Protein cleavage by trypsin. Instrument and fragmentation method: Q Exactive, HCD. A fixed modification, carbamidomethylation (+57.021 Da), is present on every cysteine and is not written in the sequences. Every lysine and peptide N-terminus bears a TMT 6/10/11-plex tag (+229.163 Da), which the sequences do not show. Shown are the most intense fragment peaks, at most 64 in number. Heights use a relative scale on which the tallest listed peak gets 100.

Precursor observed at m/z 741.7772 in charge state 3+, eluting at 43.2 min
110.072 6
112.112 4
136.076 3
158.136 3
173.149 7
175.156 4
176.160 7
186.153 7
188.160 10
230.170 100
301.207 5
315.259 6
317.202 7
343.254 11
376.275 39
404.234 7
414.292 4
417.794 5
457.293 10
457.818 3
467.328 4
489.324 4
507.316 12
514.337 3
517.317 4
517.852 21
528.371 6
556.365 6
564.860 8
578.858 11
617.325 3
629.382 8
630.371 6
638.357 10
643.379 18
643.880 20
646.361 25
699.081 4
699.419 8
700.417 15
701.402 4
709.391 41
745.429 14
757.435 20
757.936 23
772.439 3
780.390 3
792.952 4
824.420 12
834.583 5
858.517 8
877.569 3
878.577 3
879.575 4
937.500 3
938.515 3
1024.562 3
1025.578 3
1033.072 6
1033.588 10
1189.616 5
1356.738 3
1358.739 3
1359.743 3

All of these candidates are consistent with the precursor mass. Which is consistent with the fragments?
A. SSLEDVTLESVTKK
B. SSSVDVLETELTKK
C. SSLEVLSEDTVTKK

C; SSLEVLSEDTVTKK. Count of matched b and y ions: 8 for A, 5 for B and 12 for C.

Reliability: 0.90
Fragment assignments: 376.28 is y1 +K; 834.58 is y3 +TK; 417.79 is y3^2; 467.33 is y4^2 +V; 517.85 is y5^2 +T; 317.20 is b1 +S; 404.23 is b2 +S; 517.32 is b3 +L; 646.36 is b4 +E; 745.43 is b5 +V; 858.52 is b6 +L; 1189.62 is b9 +SED; 489.32 is a3; 230.17 is cleaved tag